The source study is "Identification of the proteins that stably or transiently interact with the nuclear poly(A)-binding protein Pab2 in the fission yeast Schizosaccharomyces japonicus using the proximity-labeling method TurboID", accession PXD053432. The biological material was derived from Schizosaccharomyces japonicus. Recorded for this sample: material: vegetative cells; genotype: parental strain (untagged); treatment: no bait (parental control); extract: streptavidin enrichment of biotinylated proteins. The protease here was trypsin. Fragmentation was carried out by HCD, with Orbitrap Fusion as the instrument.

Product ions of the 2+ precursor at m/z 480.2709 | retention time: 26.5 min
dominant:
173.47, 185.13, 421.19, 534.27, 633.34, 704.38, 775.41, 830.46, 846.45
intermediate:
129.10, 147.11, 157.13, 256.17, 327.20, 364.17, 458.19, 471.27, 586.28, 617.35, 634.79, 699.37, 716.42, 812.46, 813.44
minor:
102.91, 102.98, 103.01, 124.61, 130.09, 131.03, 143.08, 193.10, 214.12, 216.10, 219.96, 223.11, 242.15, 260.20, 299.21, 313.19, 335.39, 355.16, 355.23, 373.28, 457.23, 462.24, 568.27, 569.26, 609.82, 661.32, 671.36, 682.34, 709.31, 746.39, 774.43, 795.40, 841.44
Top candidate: LAAAVLGC(cam)GK
Confidence: high, 99%
PTMs: carbamidomethylation on C8
Cleavages seen: 8 of 9
Protein match: 60S ribosomal protein L19 (rpl19b, B6JWI9)
Position in protein: 10-19
Species: Schizosaccharomyces japonicus
Observed mass: 958.527 Da
Order taken from the database: C8-G9
Peak assignments: 129.10 -> y1-18 | 130.09 -> y1-17 | 143.08 -> internal AA | 147.11 -> y1 | 157.13 -> a2 | 185.13 -> b2 | 214.12 -> internal AAA | 242.15 -> internal AAV | 256.17 -> b3 | 299.21 -> a4 | 313.19 -> internal AAAV | 327.20 -> b4 | 355.23 -> internal AAVL | 364.17 -> y3 | 421.19 -> y4 | 471.27 -> precursor-18^2 | 534.27 -> y5 | 633.34 -> y6 | 704.38 -> y7 | 775.41 -> y8 | 846.45 -> y9